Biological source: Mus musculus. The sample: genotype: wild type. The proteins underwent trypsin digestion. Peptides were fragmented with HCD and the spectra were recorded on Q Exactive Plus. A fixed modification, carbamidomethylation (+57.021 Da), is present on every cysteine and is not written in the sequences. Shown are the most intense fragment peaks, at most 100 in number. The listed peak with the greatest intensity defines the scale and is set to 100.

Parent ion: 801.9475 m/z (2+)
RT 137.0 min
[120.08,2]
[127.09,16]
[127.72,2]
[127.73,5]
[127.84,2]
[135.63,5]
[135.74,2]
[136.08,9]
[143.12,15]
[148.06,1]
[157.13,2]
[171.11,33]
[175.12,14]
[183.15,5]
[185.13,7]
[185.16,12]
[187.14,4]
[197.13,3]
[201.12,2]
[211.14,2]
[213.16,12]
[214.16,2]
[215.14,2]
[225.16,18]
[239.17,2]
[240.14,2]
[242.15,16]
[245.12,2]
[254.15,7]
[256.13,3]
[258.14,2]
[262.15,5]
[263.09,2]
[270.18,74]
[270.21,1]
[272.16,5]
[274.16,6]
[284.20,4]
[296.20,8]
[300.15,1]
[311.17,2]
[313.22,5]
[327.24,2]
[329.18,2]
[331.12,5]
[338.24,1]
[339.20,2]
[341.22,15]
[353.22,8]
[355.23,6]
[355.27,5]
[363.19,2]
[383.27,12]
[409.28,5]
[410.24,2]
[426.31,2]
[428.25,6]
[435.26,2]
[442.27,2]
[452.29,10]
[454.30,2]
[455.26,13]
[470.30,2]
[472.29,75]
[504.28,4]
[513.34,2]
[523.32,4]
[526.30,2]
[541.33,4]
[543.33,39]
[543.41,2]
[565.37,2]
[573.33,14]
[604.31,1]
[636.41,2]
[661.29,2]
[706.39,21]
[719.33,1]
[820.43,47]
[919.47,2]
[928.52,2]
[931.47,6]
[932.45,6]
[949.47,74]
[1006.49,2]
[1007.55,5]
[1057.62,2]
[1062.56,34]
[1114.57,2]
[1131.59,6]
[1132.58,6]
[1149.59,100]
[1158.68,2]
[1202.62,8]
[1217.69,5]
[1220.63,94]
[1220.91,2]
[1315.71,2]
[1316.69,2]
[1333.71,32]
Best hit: GLVIASLENYAPLSR
Estimated probability: 0.99
Chemical formula: C72H119N19O22
Monoisotopic mass: 1601.8777 Da
Precursor mass error: +1.7 ppm
Specificity: one end was not made by the enzyme
Order taken from the database: G1-L2, P12-L13
Peak identities:
immonium Y	136.08
a2	143.12
internal IA-CO	157.13
b2	171.11
y1	175.12
internal PL-CO	183.15
internal IA	185.13
internal LV-CO	185.16
internal SL	201.12
internal PL	211.14
internal LV	213.16
y2-NH3	245.12
internal IAS-H2O	254.15
y2	262.15
b3	270.18
internal IAS	272.16
internal VIA	284.20
a4	355.27
b4	383.27
a5	426.31
b5	454.30
y4-NH3	455.26
y4	472.29
a6	513.34
b6-H2O	523.32
y5-NH3	526.30
b6	541.33
y5	543.33
b7-H2O	636.41
y6	706.39
y7	820.43
y8-H2O	931.47
y8-NH3	932.45
y8	949.47
y9	1062.56
b11-NH3	1114.57
y10	1149.59
y11-H2O	1202.62
y11	1220.63
y12-H2O	1315.71
y12-NH3	1316.69
y12	1333.71